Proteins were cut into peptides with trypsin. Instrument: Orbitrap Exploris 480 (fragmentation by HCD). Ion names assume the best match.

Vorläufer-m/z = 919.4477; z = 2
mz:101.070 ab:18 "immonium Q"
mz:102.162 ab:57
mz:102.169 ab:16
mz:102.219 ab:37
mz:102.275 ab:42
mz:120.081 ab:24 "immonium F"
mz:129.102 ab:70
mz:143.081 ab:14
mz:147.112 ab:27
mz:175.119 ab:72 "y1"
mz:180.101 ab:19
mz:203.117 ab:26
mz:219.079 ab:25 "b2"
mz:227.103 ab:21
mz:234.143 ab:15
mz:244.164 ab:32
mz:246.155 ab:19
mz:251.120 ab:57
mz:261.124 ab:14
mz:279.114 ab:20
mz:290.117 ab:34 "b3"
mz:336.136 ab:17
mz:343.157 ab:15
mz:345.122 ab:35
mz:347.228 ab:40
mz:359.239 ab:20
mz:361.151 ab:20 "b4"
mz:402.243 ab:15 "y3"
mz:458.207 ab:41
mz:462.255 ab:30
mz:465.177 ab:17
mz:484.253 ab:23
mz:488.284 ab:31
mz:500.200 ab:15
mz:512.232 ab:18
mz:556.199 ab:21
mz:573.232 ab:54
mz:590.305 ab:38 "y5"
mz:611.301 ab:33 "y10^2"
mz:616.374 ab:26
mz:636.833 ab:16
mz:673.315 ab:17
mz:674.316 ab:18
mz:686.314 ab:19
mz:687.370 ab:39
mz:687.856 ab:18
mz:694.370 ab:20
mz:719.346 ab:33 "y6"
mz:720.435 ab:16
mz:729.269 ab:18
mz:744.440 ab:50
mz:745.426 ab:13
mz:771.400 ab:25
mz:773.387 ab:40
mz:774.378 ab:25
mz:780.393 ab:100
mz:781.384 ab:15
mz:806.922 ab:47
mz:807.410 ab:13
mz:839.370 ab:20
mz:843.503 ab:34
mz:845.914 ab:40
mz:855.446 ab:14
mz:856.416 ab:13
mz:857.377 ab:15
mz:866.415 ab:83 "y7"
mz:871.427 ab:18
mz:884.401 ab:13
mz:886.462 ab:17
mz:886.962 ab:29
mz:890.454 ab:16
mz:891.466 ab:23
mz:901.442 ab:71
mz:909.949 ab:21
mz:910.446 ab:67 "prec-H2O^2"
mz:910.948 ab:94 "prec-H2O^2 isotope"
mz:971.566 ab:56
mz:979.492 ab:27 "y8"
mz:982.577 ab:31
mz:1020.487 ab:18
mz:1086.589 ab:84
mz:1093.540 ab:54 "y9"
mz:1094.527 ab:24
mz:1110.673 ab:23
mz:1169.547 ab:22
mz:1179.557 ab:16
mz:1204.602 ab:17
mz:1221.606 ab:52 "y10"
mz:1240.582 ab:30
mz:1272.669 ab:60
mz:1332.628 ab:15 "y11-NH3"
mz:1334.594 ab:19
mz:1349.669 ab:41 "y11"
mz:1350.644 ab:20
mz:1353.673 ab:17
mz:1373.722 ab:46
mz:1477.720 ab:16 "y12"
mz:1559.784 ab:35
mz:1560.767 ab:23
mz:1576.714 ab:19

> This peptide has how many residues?
Residue count: 16.

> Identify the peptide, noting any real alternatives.
SMAAQQQNIFEGMNIR (confidence 0.90)
Likely also present: FMGETWDQVQKEIAR (2+, m/z 919.45): y2 246.155, b2 279.114, b3 336.136, y3 359.239, b4 465.177, y5 616.374, y7 843.503, y9 1086.589, y10 1272.669, y13 1559.784